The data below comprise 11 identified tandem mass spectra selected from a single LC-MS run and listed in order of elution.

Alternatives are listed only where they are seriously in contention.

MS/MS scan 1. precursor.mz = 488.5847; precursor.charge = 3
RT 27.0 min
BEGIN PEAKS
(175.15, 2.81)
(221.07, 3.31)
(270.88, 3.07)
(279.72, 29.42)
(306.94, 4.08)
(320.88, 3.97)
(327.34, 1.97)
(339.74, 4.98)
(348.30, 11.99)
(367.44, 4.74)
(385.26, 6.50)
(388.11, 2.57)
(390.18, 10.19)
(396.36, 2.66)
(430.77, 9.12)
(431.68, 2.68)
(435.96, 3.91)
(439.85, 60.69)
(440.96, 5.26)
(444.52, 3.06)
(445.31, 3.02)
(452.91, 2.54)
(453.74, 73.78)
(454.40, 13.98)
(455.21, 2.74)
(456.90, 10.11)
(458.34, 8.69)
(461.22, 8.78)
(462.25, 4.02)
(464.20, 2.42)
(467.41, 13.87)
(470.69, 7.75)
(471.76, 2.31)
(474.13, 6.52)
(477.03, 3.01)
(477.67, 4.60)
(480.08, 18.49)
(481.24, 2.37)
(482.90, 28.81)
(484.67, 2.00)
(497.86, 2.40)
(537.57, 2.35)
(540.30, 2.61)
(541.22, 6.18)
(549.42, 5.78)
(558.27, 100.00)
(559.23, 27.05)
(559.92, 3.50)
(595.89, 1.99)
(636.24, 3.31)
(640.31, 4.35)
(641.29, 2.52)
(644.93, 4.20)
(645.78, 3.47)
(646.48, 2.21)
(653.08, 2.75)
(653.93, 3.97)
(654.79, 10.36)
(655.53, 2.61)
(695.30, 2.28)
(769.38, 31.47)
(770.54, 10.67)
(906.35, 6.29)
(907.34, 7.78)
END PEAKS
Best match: [TMT6plex]-HIC[Carbamidomethyl]EHPATNR [0.99]
Peak assignments: 175.15 -> y(1); 279.72 -> y(5)^2; 348.30 -> y(6)^2; 390.18 -> y(3); 430.77 -> b(9)^3; 453.74 -> b(5)^2; 461.22 -> y(4); 482.90 -> p-H2O^3; 549.42 -> y(9)^2; 558.27 -> y(5); 559.23 -> y(5) iso1; 640.31 -> b(3); 695.30 -> y(6); 769.38 -> b(4); 770.54 -> b(4) iso1; 906.35 -> b(5)

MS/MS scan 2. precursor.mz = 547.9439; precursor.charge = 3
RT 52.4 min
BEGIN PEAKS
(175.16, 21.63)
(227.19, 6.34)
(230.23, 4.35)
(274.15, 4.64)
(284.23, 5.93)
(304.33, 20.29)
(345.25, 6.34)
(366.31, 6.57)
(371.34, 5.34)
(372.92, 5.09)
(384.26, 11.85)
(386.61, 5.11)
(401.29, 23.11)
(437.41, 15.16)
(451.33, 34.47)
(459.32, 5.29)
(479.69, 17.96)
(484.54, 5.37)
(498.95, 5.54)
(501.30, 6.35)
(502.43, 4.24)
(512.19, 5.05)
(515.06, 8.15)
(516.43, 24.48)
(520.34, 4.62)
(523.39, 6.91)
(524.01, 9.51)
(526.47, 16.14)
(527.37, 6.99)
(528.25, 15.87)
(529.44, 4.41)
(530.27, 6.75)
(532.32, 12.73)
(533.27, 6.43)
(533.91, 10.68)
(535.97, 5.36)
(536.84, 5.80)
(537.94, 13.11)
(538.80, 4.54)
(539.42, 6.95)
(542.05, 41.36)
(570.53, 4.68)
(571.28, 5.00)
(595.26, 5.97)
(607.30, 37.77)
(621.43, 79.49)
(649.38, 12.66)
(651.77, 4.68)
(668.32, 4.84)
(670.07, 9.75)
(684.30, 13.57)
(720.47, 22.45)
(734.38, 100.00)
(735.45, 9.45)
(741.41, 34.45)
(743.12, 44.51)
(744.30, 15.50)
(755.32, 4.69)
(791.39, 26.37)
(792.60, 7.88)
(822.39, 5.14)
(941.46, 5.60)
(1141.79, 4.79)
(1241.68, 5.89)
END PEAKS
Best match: [TMT6plex]-DRPSSEGPWPER [0.99]
Peak assignments: 175.16 -> y(1); 304.33 -> y(2); 345.25 -> b(1); 371.34 -> y(6)^2; 384.26 -> y(3)-NH3; 401.29 -> y(3); 451.33 -> b(6)^2; 479.69 -> b(7)^2 or y(8)^2; 501.30 -> b(2); 528.25 -> b(8)^2; 542.05 -> p-H2O^3; 571.28 -> y(10)^2; 621.43 -> b(9)^2; 649.38 -> y(11)^2; 668.32 -> b(4)-NH3; 670.07 -> b(10)^2; 684.30 -> y(5); 734.38 -> b(11)^2; 741.41 -> y(6); 941.46 -> b(7)-NH3; 1241.68 -> b(9)

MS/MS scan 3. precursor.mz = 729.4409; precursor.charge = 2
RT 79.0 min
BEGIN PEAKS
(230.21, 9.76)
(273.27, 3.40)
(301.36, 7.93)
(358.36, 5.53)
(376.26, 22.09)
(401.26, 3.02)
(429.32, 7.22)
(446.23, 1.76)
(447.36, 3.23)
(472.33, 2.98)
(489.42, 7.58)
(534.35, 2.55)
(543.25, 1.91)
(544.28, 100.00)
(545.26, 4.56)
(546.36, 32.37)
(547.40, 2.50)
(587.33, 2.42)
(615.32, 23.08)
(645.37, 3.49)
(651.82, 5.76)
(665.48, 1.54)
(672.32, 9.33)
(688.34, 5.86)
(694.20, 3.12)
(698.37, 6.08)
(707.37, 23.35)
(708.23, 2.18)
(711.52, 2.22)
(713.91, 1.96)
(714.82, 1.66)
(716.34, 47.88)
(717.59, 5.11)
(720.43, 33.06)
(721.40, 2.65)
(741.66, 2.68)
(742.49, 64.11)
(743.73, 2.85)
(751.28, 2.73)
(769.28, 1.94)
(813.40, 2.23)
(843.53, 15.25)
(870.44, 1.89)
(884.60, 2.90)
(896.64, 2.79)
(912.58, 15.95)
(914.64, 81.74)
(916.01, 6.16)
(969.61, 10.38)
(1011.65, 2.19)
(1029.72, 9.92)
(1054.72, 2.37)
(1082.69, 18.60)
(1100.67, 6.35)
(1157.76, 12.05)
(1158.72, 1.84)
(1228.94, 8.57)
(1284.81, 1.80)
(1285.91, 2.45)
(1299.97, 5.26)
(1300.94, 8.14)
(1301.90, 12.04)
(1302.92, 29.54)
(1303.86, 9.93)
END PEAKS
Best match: [TMT6plex]-AGADATPVGLK[TMT6plex] [0.99]
Peak assignments: 273.27 -> a(1); 301.36 -> b(1); 376.26 -> y(1); 401.26 -> a(3); 429.32 -> b(3); 472.33 -> y(2)-NH3; 489.42 -> y(2); 544.28 -> b(4); 545.26 -> b(4) iso1; 546.36 -> y(3); 547.40 -> y(3) iso1; 587.33 -> a(5); 615.32 -> b(5); 645.37 -> y(4); 688.34 -> a(6); 698.37 -> b(6)-H2O; 716.34 -> b(6); 720.43 -> p-H2O^2; 742.49 -> y(5); 813.40 -> b(7); 843.53 -> y(6); 884.60 -> a(8); 896.64 -> y(7)-H2O; 912.58 -> b(8); 914.64 -> y(7); 969.61 -> b(9); 1011.65 -> y(8)-H2O; 1029.72 -> y(8); 1054.72 -> a(10); 1082.69 -> b(10); 1100.67 -> y(9); 1157.76 -> y(10); 1158.72 -> y(10) iso1

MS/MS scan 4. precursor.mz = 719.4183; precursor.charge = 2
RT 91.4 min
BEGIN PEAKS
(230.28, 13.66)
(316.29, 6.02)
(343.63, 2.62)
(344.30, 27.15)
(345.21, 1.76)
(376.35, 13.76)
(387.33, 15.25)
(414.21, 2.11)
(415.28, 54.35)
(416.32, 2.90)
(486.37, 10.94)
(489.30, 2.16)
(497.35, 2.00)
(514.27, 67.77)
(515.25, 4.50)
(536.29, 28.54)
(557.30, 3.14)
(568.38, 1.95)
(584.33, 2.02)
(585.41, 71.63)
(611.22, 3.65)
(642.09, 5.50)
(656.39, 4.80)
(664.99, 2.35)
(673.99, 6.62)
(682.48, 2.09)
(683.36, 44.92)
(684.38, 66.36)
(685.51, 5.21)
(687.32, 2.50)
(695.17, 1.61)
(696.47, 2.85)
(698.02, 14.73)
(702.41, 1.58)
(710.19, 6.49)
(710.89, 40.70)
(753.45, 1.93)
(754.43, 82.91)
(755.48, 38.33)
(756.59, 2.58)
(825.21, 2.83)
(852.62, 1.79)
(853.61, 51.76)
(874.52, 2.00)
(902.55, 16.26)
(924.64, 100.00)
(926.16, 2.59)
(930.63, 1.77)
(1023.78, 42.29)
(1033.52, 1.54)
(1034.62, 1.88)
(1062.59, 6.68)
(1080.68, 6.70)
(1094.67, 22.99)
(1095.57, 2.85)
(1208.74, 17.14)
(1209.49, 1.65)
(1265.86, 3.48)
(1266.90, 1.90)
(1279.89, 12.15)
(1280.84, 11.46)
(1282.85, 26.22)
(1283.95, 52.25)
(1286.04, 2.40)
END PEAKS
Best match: [TMT6plex]-NAVAVAFC[Carbamidomethyl]K[TMT6plex] [0.99]
Peak assignments: 316.29 -> a(1); 344.30 -> b(1); 376.35 -> y(1); 387.33 -> a(2); 415.28 -> b(2); 416.32 -> b(2) iso1; 486.37 -> a(3); 497.35 -> b(3)-NH3; 514.27 -> b(3); 515.25 -> b(3) iso1; 536.29 -> y(2); 557.30 -> a(4); 568.38 -> b(4)-NH3; 585.41 -> b(4); 656.39 -> a(5); 683.36 -> y(3); 684.38 -> b(5); 685.51 -> b(5) iso1; 754.43 -> y(4); 853.61 -> y(5); 874.52 -> a(7); 902.55 -> b(7); 924.64 -> y(6); 1023.78 -> y(7); 1062.59 -> b(8); 1094.67 -> y(8); 1095.57 -> y(8) iso1

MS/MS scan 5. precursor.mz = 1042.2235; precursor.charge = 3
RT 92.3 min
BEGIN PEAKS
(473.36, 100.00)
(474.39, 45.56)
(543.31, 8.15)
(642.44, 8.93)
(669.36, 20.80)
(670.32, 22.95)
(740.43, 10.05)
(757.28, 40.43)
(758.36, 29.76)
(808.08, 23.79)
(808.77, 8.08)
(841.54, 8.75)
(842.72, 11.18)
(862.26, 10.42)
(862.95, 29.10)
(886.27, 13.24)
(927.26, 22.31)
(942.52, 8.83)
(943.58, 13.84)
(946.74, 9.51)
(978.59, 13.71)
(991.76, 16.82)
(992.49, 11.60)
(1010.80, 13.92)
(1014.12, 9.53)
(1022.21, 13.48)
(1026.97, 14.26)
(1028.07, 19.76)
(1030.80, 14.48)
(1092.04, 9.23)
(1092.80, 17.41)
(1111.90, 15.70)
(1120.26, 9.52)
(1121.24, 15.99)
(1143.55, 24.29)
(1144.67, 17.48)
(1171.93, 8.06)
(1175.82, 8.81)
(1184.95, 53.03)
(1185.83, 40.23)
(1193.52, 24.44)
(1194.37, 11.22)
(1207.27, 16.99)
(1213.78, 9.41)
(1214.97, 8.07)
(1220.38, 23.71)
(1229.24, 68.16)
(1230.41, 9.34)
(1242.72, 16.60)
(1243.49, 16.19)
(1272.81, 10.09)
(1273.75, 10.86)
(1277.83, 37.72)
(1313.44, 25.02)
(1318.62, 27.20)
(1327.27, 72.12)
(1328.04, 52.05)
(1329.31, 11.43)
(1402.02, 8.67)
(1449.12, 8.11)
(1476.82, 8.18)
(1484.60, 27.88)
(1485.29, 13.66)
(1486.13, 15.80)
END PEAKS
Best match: [TMT6plex]-ANQVDEQEEEGRPTVASLTTAPVPK[TMT6plex] [0.99]
Peak assignments: 473.36 -> y(2); 543.31 -> b(3); 642.44 -> b(4); 669.36 -> y(4); 740.43 -> y(5); 757.28 -> b(5); 808.08 -> b(12)^2; 841.54 -> y(6); 862.95 -> y(15)^2; 886.27 -> b(6); 927.26 -> y(16)^2; 942.52 -> y(7); 991.76 -> y(17)^2 or b(16)^2; 1092.04 -> b(18)^2; 1120.26 -> y(19)^2; 1143.55 -> b(8); 1144.67 -> b(8) iso1; 1184.95 -> y(20)^2; 1193.52 -> b(20)^2; 1213.78 -> y(10); 1214.97 -> y(10) iso1

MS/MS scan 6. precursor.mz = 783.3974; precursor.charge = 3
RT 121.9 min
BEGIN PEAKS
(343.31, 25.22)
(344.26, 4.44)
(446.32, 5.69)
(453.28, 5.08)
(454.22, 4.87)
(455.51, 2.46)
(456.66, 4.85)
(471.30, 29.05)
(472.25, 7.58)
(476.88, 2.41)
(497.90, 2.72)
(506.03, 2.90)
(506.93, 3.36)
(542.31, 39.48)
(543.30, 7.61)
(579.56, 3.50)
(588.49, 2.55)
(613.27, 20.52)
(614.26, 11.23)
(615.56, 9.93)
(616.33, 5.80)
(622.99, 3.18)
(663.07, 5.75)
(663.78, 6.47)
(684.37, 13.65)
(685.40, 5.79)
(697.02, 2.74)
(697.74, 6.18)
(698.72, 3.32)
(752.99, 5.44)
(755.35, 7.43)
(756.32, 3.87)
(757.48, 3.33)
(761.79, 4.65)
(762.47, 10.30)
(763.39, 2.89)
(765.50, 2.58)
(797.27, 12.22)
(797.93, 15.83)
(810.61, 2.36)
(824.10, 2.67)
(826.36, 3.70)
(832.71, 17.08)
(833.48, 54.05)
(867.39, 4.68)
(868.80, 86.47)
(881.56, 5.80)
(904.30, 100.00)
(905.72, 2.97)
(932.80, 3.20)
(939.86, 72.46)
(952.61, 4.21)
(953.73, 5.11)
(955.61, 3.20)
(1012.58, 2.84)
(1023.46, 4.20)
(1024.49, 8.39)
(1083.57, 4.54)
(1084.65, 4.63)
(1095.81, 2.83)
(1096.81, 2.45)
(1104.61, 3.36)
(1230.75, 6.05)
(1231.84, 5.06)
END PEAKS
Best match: [TMT6plex]-TDPGPDSLAFYEAAAAAQPAR [0.99]
Peak assignments: 343.31 -> y(3); 446.32 -> b(2); 453.28 -> y(4)-H2O; 471.30 -> y(4); 472.25 -> y(4) iso1; 542.31 -> y(5); 613.27 -> y(6); 615.56 -> b(10)^2; 684.37 -> y(7); 685.40 -> y(7) iso1; 755.35 -> y(8); 756.32 -> y(8) iso1; 797.27 -> b(13)^2; 832.71 -> b(14)^2; 868.80 -> b(15)^2; 904.30 -> b(16)^2; 939.86 -> b(17)^2; 955.61 -> y(10); 1012.58 -> b(8); 1083.57 -> b(9); 1230.75 -> b(10); 1231.84 -> b(10) iso1

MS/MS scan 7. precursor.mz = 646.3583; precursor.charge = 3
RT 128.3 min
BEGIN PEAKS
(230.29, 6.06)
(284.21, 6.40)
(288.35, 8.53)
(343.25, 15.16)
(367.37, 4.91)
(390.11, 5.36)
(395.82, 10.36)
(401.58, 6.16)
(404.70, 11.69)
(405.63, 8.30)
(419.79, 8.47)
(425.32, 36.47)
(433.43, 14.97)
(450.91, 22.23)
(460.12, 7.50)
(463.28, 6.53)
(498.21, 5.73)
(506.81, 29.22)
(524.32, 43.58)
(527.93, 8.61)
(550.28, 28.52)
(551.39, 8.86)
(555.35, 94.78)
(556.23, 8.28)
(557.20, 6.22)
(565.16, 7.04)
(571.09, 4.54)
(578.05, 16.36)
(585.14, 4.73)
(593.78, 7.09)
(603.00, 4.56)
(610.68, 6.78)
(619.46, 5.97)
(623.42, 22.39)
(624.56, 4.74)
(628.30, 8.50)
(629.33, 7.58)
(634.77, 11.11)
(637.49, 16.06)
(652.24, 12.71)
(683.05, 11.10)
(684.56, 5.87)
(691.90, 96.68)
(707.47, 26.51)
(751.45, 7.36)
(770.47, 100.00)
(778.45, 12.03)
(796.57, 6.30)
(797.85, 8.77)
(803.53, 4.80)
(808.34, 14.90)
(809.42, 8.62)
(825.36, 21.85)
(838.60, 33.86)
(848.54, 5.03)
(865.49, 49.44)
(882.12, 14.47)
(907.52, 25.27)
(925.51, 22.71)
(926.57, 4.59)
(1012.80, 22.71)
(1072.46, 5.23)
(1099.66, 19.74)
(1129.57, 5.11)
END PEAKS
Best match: [TMT6plex]-IPDPWSFGGQVVHLR [0.99]
Peak assignments: 288.35 -> y(2); 343.25 -> b(1); 404.70 -> y(7)^2; 419.79 -> b(5)^2; 425.32 -> y(3); 433.43 -> y(8)^2; 506.81 -> y(9)^2; 524.32 -> y(4); 527.93 -> b(7)-H2O^2; 550.28 -> y(10)^2; 555.35 -> b(3); 556.23 -> b(3) iso1; 593.78 -> b(9)^2; 623.42 -> y(5); 624.56 -> y(5) iso1; 683.05 -> y(12)-H2O^2; 691.90 -> y(12)^2; 707.47 -> b(11)^2; 751.45 -> y(6); 797.85 -> y(14)^2; 825.36 -> b(13)^2; 838.60 -> b(5); 848.54 -> y(8)-NH3; 865.49 -> y(8); 882.12 -> b(14)^2; 907.52 -> b(6)-H2O; 925.51 -> b(6); 926.57 -> b(6) iso1; 1072.46 -> b(7); 1099.66 -> y(10); 1129.57 -> b(8)

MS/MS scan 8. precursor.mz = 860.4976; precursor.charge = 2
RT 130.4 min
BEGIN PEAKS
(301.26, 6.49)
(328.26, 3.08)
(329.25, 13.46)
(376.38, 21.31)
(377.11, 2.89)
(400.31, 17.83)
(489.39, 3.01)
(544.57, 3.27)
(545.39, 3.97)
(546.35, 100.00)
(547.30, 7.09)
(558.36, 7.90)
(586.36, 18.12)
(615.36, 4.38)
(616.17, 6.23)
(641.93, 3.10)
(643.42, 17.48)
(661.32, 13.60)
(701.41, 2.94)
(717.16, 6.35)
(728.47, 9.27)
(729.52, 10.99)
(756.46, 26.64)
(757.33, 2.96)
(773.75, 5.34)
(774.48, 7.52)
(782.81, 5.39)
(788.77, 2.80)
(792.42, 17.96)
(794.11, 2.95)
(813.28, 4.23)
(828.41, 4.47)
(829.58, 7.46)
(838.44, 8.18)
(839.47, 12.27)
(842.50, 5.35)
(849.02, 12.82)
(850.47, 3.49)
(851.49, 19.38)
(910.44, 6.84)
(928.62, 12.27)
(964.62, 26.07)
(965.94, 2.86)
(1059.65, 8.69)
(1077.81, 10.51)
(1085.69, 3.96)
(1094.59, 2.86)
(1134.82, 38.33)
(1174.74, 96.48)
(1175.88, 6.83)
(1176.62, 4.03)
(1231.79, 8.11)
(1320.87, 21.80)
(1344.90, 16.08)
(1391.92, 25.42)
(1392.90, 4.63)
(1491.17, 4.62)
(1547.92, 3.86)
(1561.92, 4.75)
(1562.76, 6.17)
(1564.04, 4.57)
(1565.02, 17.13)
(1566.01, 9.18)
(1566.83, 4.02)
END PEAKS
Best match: [TMT6plex]-VAWGLTAMDGIK[TMT6plex] [0.99]
Peak assignments: 301.26 -> a(1); 329.25 -> b(1); 376.38 -> y(1); 400.31 -> b(2); 489.39 -> y(2); 546.35 -> y(3); 547.30 -> y(3) iso1; 558.36 -> a(3); 586.36 -> b(3); 615.36 -> a(4); 643.42 -> b(4); 661.32 -> y(4) or y(10)^2; 728.47 -> a(5); 756.46 -> b(5); 757.33 -> b(5) iso1; 774.48 -> y(5)-H2O; 792.42 -> y(5); 829.58 -> a(6); 839.47 -> b(6)-H2O; 851.49 -> p-H2O^2; 928.62 -> b(7); 964.62 -> y(7); 1059.65 -> b(8); 1077.81 -> y(8); 1134.82 -> y(9); 1174.74 -> b(9); 1175.88 -> b(9) iso1; 1231.79 -> b(10); 1320.87 -> y(10); 1344.90 -> b(11); 1391.92 -> y(11); 1392.90 -> y(11) iso1

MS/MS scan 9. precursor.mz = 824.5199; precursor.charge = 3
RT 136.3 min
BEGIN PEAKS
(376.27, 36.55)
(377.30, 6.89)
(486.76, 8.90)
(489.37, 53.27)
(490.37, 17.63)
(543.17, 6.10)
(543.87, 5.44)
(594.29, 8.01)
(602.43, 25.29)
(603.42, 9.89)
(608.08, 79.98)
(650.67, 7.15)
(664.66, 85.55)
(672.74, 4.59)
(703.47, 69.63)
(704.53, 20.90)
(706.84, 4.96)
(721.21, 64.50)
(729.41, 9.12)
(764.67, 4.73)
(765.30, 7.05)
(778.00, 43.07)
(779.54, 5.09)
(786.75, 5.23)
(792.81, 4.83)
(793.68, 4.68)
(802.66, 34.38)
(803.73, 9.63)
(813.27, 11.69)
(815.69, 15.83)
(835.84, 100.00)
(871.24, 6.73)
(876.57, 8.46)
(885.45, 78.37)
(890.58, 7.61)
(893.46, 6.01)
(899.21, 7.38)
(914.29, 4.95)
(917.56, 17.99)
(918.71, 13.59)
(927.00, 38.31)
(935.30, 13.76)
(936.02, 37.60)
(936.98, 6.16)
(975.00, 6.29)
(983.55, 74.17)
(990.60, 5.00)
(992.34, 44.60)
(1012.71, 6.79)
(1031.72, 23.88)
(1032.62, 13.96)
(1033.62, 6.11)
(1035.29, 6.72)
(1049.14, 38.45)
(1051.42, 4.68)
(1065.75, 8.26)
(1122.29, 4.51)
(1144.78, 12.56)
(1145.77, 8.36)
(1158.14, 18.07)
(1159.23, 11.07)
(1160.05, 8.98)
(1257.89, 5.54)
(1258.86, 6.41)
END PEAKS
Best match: [TMT6plex]-INK[TMT6plex]GTIEILNDVTLIK[TMT6plex] [0.99]
Peak assignments: 376.27 -> y(1); 377.30 -> y(1) iso1; 486.76 -> b(5)^2; 489.37 -> y(2); 490.37 -> y(2) iso1; 602.43 -> y(3); 603.42 -> y(3) iso1; 608.08 -> b(7)^2; 664.66 -> b(8)^2; 703.47 -> y(4); 704.53 -> y(4) iso1; 721.21 -> b(9)^2; 778.00 -> b(10)^2; 802.66 -> y(5); 803.73 -> y(5) iso1; 835.84 -> b(11)^2; 885.45 -> b(12)^2; 917.56 -> y(6); 918.71 -> y(6) iso1; 936.02 -> b(13)^2; 992.34 -> b(14)^2; 1031.72 -> y(7); 1032.62 -> y(7) iso1; 1049.14 -> b(15)^2; 1144.78 -> y(8); 1145.77 -> y(8) iso1; 1257.89 -> y(9)

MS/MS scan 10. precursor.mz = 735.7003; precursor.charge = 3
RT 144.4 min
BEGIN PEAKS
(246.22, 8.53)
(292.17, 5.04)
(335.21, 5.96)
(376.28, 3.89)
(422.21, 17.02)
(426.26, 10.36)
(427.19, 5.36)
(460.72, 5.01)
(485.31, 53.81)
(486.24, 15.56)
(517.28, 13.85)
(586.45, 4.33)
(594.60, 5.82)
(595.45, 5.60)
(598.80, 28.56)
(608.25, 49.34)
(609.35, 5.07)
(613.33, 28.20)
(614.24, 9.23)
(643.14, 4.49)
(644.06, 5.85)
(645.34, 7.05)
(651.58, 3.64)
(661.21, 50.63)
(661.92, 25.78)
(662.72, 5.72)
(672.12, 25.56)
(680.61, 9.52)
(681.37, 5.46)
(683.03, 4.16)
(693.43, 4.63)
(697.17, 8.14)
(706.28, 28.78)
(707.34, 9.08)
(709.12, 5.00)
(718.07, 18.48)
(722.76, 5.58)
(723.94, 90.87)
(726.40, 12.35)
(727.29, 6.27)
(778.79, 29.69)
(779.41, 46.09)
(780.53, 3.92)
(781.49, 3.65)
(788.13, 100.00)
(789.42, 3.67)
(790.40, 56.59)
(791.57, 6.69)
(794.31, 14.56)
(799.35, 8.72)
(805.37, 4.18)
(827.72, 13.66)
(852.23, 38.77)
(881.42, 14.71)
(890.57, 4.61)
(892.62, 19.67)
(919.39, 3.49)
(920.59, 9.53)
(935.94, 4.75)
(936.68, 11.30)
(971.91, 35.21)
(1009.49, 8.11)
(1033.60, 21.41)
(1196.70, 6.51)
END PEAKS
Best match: [TMT6plex]-YLDAIDLYQSSVWSC[Carbamidomethyl]R [0.90]
Peak assignments: 335.21 -> y(2); 422.21 -> y(3); 517.28 -> b(7)^2; 598.80 -> b(8)^2; 608.25 -> y(4); 609.35 -> y(4) iso1; 706.28 -> b(10)^2; 707.34 -> y(5); 790.40 -> b(12)-H2O^2; 794.31 -> y(6); 799.35 -> b(12)^2; 805.37 -> b(5); 881.42 -> y(7); 892.62 -> b(13)^2; 920.59 -> b(6); 935.94 -> b(14)^2; 1009.49 -> y(8); 1033.60 -> b(7); 1196.70 -> b(8)

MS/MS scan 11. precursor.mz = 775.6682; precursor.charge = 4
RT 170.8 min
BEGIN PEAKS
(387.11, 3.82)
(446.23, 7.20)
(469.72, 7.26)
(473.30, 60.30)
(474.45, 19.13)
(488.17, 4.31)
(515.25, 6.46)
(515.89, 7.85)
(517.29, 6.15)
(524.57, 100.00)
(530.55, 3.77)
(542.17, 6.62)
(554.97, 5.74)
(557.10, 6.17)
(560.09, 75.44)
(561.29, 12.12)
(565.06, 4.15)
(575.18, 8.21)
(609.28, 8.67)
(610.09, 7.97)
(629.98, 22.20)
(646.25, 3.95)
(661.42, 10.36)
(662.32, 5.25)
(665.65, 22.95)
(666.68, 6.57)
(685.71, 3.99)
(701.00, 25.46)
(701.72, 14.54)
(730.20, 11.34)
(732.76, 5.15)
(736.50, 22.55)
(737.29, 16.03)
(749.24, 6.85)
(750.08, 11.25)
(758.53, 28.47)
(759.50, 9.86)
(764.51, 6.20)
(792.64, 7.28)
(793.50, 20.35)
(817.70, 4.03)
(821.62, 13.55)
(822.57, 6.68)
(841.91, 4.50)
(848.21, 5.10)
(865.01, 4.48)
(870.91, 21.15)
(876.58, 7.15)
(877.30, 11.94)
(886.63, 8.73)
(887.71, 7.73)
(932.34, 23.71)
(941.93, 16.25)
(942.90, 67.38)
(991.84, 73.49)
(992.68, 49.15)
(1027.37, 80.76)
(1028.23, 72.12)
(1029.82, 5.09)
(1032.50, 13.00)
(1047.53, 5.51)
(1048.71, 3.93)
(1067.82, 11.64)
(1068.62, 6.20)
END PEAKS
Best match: [TMT6plex]-MVGLVEAEAEAAALGQLVAPEC[Carbamidomethyl]TSPK[TMT6plex] [0.90]
Peak assignments: 473.30 -> y(2); 474.45 -> y(2) iso1; 517.29 -> b(3); 524.57 -> y(7)^2; 560.09 -> y(3); 561.29 -> y(3) iso1; 609.28 -> y(9)^2; 661.42 -> y(4); 662.32 -> y(4) iso1; 736.50 -> b(13)^2; 758.53 -> y(12)^2; 821.62 -> b(15)^2; 932.34 -> y(6)-H2O; 941.93 -> b(17)^2; 991.84 -> b(18)^2; 1027.37 -> b(19)^2; 1047.53 -> y(7); 1048.71 -> y(7) iso1

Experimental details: Species of origin: Paratrimastix pyriformis. Conditions of this sample: material: cells; tmt channels: differential centrifugation subcellular fractions (LOPIT). enzyme=trypsin. The instrument in this experiment was Orbitrap Fusion; ions were fragmented by CID. Fragment m/z values are accurate only to about 0.5.